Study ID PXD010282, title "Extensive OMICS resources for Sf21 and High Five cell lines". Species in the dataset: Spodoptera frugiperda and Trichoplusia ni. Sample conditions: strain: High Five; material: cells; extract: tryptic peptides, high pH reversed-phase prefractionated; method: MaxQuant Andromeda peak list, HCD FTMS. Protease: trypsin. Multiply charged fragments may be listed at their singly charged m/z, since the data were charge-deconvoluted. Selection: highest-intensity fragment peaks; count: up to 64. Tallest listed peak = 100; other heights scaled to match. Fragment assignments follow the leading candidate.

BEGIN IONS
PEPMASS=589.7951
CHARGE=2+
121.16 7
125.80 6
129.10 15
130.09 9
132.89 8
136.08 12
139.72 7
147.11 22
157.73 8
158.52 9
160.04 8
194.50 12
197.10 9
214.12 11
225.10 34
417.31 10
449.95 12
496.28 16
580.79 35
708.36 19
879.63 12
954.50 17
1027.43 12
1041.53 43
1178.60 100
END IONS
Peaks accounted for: 147.11: y1, 496.28: y4, 708.36: y6, 954.50: y8, 1041.53: y9, 225.10: b2, 129.10: y1-H2O, 130.09: y1-NH3, 197.10: a2, 580.79: prec-H2O 2+, 1178.60: prec, 136.08: imm. Y
Peptide: HSFVPDYSVK
Conf.: near certain
Lower-ranked matches: none close
Modified residues: none
Elemental formula: C55H79N13O16
Calculated monoisotopic mass: 1177.5768 Da
Mass error: -1.0 ppm
Bond coverage: 5 of 9
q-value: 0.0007
Taxon: Trichoplusia ni
Observed mass: 1177.576 Da
Order not shown by the fragments: F3-V4, P5-D6, Y7-V9